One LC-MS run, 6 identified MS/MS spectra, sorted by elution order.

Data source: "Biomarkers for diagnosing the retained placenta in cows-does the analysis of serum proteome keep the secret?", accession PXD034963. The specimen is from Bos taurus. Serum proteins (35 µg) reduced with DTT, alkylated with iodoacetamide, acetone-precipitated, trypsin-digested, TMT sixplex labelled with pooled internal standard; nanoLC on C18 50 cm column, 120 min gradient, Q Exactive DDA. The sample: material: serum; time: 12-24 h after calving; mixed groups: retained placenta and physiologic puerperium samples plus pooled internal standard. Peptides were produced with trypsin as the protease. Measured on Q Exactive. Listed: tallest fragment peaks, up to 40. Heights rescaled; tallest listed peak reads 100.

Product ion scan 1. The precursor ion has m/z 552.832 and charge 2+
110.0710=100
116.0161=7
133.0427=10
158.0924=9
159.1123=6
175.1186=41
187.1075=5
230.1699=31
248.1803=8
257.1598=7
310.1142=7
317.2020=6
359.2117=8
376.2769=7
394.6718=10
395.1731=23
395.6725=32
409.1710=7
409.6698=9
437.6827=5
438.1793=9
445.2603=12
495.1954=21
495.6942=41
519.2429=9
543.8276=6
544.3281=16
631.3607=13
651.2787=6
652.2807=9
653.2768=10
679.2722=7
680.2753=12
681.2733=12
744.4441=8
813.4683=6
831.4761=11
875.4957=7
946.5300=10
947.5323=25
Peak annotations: 158.0924: y1-NH3, 175.1186: y1, 230.1699: whole tag, 257.1598: y2-NH3, 317.2020: b1, 445.2603: b2, 543.8276: parent-H2O 2+, 544.3281: b3, 631.3607: b4, 744.4441: b5, 813.4683: b6-H2O, 831.4761: b6
Peptide: [+229.1629]-SQVSLSVR, probability 0.99
Modifications: a TMT 6/10/11-plex tag on the N-terminus
Molecular formula: C44[13C]4H86N13[15N]O15
Bond coverage: 7 of 7
From protein: Ig heavy chain variable region (A0A6B9SBI8)
Position in protein: 76-83
Taxon: Bos taurus
Precursor neutral mass: 1103.649 Da

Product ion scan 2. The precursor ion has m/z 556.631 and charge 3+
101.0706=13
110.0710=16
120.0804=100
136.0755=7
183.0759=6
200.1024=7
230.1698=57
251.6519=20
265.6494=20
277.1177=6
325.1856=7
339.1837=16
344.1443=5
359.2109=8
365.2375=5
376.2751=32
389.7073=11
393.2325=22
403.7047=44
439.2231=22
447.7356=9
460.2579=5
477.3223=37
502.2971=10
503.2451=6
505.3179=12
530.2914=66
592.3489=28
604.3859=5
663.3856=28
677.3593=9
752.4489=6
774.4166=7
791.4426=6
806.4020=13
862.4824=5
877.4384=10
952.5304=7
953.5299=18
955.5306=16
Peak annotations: 101.0706: imm. Q, 110.0710: imm. H, 120.0804: imm. F, 136.0755: imm. Y, 200.1024: internal AQ, 230.1698: whole tag, 265.6494: b2 2+, 277.1177: internal FE, 339.1837: b3 2+, 365.2375: a1, 376.2751: y1, 393.2325: b1, 403.7047: b4 2+, 439.2231: b5 2+, 477.3223: y2, 502.2971: a2, 530.2914: b2, 592.3489: y3, 663.3856: y4, 677.3593: b3, 774.4166: y5-NH3, 791.4426: y5, 806.4020: b4, 862.4824: y6, 877.4384: b5
Peptide: [+229.1629]-YHFEAQADTK[+229.1629], probability 0.99
Modifications: a TMT 6/10/11-plex tag on the N-terminus and a TMT 6/10/11-plex tag on K10
Molecular formula: C70[13C]8H116N16[15N]2O22
Bond coverage: 9 of 9
From protein: Complement component 8, alpha polypeptide (C8A, Q2KIH5)
Position in protein: 218-227
Taxon: Bos taurus
Precursor neutral mass: 1666.871 Da

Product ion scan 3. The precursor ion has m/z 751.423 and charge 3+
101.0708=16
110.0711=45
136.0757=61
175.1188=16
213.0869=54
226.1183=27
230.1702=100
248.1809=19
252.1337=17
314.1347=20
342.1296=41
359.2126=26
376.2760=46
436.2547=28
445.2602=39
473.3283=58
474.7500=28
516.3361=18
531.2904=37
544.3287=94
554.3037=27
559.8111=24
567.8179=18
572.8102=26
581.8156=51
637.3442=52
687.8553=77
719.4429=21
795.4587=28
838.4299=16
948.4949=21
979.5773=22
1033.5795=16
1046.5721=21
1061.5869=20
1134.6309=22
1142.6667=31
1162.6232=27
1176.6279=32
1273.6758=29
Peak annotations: 101.0708: imm. Q, 110.0711: imm. H, 175.1188: y1, 230.1702: whole tag, 252.1337: internal PPG, 436.2547: internal PPLQ, 445.2602: b2, 516.3361: a3, 544.3287: b3, 554.3037: y5, 637.3442: y11 2+, 795.4587: b6, 838.4299: y7, 979.5773: b8, 1176.6279: y10, 1273.6758: y11
Peptide: [+229.1629]-SQVPPGLAPPLQFHPQGPR, probability 0.90
Modifications: a TMT 6/10/11-plex tag on the N-terminus
Molecular formula: C101[13C]4H163N28[15N]O26
Bond coverage: 8 of 18
From protein: Amine oxidase (LOC100138645, A0AAA9T3Z5)
Position in protein: 303-321
Taxon: Bos taurus
Precursor neutral mass: 2251.247 Da

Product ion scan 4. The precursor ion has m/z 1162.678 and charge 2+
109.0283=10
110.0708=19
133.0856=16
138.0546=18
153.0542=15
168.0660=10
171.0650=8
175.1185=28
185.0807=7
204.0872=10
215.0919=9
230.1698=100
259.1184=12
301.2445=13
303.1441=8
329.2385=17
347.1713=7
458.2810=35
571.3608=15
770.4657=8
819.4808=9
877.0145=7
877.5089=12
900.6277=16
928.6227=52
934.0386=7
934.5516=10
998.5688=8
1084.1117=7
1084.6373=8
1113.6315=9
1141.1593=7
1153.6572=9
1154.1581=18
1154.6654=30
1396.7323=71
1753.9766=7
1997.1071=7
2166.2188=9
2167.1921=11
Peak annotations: 110.0708: imm. H, 175.1185: y1, 230.1698: whole tag, 301.2445: a1, 329.2385: b1, 458.2810: b2, 571.3608: b3, 770.4657: b10 2+, 877.0145: b12 2+, 877.5089: y13 2+, 900.6277: a4, 928.6227: b4, 934.0386: y14 2+, 998.5688: y15 2+, 1113.6315: y9, 1153.6572: parent-H2O 2+, 1154.1581: parent-NH3 2+, 1154.6654: parent-NH3 2+ isotope, 1396.7323: y12, 1753.9766: y13
Peptide: [+229.1629]-VELK[+229.1629]PGETLNVNFHLR, probability 0.99
Modifications: a TMT 6/10/11-plex tag on the N-terminus and a TMT 6/10/11-plex tag on K4
Molecular formula: C100[13C]8H176N26[15N]2O28
Bond coverage: 8 of 15
From protein: Complement C3 (C3, Q2UVX4)
Position in protein: 461-476
Taxon: Bos taurus
Precursor neutral mass: 2323.341 Da

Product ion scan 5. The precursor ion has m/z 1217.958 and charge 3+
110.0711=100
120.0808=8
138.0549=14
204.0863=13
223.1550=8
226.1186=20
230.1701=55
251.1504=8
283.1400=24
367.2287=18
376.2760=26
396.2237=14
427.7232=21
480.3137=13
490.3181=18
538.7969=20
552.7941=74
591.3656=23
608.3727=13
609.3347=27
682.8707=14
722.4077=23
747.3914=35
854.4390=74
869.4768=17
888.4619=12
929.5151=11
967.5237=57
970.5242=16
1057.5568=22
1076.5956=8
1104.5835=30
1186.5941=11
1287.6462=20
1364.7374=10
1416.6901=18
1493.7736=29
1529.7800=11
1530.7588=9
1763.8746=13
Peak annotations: 110.0711: imm. H, 120.0808: imm. F, 223.1550: internal IH-CO, 226.1186: internal PQ, 230.1701: whole tag, 251.1504: internal IH, 283.1400: internal PQG, 367.2287: b1, 376.2760: y1, 396.2237: internal PQGI, 427.7232: b5 2+, 480.3137: b2, 490.3181: y2, 552.7941: b7 2+, 591.3656: y3, 608.3727: b3, 609.3347: b8 2+, 682.8707: b9 2+, 722.4077: y4, 747.3914: b10 2+, 854.4390: b5, 869.4768: y5, 888.4619: b13 2+, 967.5237: b6, 970.5242: y6, 1057.5568: y7, 1104.5835: b7, 1186.5941: y8, 1287.6462: y9, 1364.7374: b9, 1416.6901: y10, 1493.7736: b10, 1529.7800: y11, 1763.8746: y13
Peptide: [+229.1629]-HLQMDIHIFEPQGISFLETESTFMTNK[+229.1629], probability 0.99
Modifications: a TMT 6/10/11-plex tag on the N-terminus and a TMT 6/10/11-plex tag on K27
Molecular formula: C159[13C]8H257N37[15N]2O48S2
Bond coverage: 22 of 26
From protein: Inter-alpha-trypsin inhibitor heavy chain H4 (ITIH4, Q3T052)
Position in protein: 172-198
Taxon: Bos taurus
Precursor neutral mass: 3650.852 Da

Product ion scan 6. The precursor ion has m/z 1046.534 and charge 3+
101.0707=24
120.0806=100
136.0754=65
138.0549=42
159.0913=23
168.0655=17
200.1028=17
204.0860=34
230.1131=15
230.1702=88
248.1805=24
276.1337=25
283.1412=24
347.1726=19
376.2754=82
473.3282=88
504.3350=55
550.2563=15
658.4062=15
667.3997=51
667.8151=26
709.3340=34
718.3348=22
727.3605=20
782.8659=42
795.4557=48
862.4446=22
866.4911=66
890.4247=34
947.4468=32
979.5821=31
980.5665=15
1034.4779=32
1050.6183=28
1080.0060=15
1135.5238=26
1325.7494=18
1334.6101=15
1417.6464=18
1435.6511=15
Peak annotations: 101.0707: imm. Q, 120.0806: imm. F, 136.0754: imm. Y, 200.1028: internal QA, 230.1131: internal TQ, 230.1702: whole tag, 276.1337: internal FQ, 347.1726: internal FQA, 376.2754: y1, 504.3350: y2, 667.3997: y3, 727.3605: b5, 795.4557: y4, 866.4911: y5, 890.4247: b6, 947.4468: b7, 979.5821: y6, 1034.4779: b8, 1050.6183: y7, 1135.5238: b9, 1325.7494: y9, 1334.6101: b11, 1417.6464: b12-H2O
Peptide: [+229.1629]-YYGGGYGSTQATFMVFQALAQYQK[+229.1629], probability 0.99
Modifications: a TMT 6/10/11-plex tag on the N-terminus and a TMT 6/10/11-plex tag on K24
Molecular formula: C140[13C]8H215N31[15N]2O40S
Bond coverage: 14 of 23
Precursor neutral mass: 3136.580 Da